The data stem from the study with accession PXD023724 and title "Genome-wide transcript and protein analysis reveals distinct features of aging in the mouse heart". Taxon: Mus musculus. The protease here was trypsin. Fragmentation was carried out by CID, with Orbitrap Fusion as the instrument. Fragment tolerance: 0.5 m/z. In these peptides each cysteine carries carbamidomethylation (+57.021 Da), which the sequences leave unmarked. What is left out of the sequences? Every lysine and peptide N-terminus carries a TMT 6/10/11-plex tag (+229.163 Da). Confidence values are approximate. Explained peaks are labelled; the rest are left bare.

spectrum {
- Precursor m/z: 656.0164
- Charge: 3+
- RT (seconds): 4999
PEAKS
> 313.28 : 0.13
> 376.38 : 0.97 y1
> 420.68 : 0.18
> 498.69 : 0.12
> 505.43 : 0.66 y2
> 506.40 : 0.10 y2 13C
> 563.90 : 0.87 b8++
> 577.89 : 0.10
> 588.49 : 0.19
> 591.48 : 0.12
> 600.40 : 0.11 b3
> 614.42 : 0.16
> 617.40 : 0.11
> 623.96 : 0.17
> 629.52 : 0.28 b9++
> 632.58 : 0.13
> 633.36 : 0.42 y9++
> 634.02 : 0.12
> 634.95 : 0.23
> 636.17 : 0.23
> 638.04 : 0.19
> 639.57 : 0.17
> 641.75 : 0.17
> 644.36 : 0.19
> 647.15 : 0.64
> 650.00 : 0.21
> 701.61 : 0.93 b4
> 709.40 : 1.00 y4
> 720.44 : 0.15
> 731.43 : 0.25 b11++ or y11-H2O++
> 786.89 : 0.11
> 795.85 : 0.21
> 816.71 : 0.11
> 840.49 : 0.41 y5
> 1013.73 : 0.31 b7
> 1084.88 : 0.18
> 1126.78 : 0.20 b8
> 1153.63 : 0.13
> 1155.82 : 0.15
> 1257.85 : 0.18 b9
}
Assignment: EQLTPSQLMGM(+15.99)EK
Posterior probability: 98%
Other contenders: none found
PTMs: oxidation on M11
Theoretical neutral mass: 1965.0317 Da
Share of listed intensity explained: 59%
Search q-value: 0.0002
Residues whose order the peaks leave open: E1-L3, P5-Q7, G10-M11